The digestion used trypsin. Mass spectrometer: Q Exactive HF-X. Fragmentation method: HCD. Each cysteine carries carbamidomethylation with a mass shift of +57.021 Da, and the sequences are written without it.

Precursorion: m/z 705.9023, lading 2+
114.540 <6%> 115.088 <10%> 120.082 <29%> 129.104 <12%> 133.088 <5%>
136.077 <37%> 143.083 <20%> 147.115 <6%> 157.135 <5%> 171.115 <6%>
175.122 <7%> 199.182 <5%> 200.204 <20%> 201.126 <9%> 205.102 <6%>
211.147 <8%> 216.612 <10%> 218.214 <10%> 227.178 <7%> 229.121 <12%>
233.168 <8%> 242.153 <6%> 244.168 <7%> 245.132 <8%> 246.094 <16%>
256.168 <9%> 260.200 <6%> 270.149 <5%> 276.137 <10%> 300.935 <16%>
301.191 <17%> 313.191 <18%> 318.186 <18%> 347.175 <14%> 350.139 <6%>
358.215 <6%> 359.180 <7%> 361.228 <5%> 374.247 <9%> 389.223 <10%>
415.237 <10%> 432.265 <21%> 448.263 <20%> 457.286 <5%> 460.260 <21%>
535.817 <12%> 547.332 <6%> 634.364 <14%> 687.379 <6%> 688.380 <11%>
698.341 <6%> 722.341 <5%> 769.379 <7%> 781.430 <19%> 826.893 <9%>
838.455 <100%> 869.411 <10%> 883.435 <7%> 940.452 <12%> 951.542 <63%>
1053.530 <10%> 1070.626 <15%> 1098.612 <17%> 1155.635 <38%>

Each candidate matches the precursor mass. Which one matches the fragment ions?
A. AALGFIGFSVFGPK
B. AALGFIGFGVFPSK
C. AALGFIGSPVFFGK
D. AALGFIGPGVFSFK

A
Matched ions (b and y): 15 for A, 11 for B, 10 for C and 10 for D.

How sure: 0.99
Peak annotations: y8 838.455, y9 951.542, y11 1155.635, immonium F 120.082, a5 432.265, b5 460.260, y4 448.263, b2 143.083, y7 781.430, b4 313.191, internal LGF 318.186, y3 301.191, y10 1098.612, y6 634.364, y1-18 129.104, internal ALGF 389.223, a2 115.088, b3 256.168, y2 244.168, internal ALG 242.153, y1 147.115, internal GF 205.102, y5 547.332, internal LG 171.115